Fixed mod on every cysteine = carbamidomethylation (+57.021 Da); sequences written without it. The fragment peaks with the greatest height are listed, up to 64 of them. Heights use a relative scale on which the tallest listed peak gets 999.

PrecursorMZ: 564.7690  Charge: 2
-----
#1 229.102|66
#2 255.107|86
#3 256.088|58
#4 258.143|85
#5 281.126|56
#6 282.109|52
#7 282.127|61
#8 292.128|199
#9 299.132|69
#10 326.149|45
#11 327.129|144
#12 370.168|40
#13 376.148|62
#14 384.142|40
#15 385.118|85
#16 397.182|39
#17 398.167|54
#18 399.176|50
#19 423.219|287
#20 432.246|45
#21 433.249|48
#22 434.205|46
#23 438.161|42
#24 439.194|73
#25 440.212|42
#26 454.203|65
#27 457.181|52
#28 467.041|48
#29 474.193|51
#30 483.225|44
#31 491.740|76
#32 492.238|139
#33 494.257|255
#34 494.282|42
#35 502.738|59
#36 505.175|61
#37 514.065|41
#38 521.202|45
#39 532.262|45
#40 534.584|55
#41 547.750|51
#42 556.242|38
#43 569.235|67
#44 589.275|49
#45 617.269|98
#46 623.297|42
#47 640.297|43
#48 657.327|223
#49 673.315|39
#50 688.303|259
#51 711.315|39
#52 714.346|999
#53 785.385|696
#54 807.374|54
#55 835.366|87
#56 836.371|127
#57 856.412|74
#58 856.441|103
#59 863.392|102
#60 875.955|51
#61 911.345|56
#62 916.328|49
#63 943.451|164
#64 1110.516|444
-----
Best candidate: QGSAAGYAFEK
ID confidence: 99%
PTMs: none
Theoretical neutral mass: 1127.5247 Da
Error: -1.1 ppm
Intensity explained: 61%
Bond coverage: 7 of 10
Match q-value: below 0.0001
From protein: Probable vesicular-fusion protein sec17 homolog (sec17, Q9P4X4)
Location: 50-60
Organism: Schizosaccharomyces pombe
Residues whose order the peaks leave open: Q1-G2, F9-K11
Peak identities:
-----
#1 229.102|66 <none>
#2 255.107|86 <b3-H2O>
#3 256.088|58 <b3-NH3>
#4 258.143|85 <y2-H2O>
#5 281.126|56 <none>
#6 282.109|52 <none>
#7 282.127|61 <none>
#8 292.128|199 <int AGY>
#9 299.132|69 <none>
#10 326.149|45 <b4-H2O>
#11 327.129|144 <b4-NH3>
#12 370.168|40 <none>
#13 376.148|62 <none>
#14 384.142|40 <none>
#15 385.118|85 <none>
#16 397.182|39 <b5-H2O>
#17 398.167|54 <b5-NH3>
#18 399.176|50 <none>
#19 423.219|287 <y3>
#20 432.246|45 <none>
#21 433.249|48 <none>
#22 434.205|46 <none>
#23 438.161|42 <none>
#24 439.194|73 <int GYAF>
#25 440.212|42 <none>
#26 454.203|65 <b6-H2O>
#27 457.181|52 <none>
#28 467.041|48 <none>
#29 474.193|51 <none>
#30 483.225|44 <none>
#31 491.740|76 <y10-H2O(2+)>
#32 492.238|139 <none>
#33 494.257|255 <y4>
#34 494.282|42 <none>
#35 502.738|59 <none>
#36 505.175|61 <none>
#37 514.065|41 <none>
#38 521.202|45 <none>
#39 532.262|45 <none>
#40 534.584|55 <none>
#41 547.750|51 <none>
#42 556.242|38 <none>
#43 569.235|67 <none>
#44 589.275|49 <none>
#45 617.269|98 <b7-H2O>
#46 623.297|42 <none>
#47 640.297|43 <y5-NH3>
#48 657.327|223 <y5>
#49 673.315|39 <none>
#50 688.303|259 <b8-H2O>
#51 711.315|39 <none>
#52 714.346|999 <y6>
#53 785.385|696 <y7>
#54 807.374|54 <none>
#55 835.366|87 <b9-H2O>
#56 836.371|127 <b9-NH3>
#57 856.412|74 <y8>
#58 856.441|103 <none>
#59 863.392|102 <none>
#60 875.955|51 <none>
#61 911.345|56 <none>
#62 916.328|49 <none>
#63 943.451|164 <y9>
#64 1110.516|444 <none>
-----

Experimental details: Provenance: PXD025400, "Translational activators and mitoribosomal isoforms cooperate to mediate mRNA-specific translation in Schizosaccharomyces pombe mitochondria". The material is from Schizosaccharomyces pombe 927. Conditions of this sample: material: mitochondria; extract: anti-cMyc immunoprecipitate. Digested with trypsin. Data were collected on timsTOF Pro.